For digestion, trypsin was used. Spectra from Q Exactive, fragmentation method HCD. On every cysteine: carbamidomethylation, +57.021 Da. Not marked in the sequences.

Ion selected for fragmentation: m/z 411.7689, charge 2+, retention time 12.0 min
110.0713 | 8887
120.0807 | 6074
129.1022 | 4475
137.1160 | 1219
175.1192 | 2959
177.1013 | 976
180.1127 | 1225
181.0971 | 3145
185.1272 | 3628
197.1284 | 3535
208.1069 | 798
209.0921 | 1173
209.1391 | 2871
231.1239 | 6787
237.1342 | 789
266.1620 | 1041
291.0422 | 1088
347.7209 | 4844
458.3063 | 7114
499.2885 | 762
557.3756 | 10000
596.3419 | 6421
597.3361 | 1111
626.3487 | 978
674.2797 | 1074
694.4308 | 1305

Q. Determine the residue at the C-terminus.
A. Arginine, written R.

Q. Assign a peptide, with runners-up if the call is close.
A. KHVGLLR [98%]

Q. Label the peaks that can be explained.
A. 175.12 -> y1 | 458.31 -> y4 | 557.38 -> y5 | 694.43 -> y6 | 347.72 -> y6(2+) | 266.16 -> b2 | 209.14 -> int HV-28 | 237.13 -> int HV | 110.07 -> immonium H

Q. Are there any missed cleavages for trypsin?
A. The count is 1, after K1.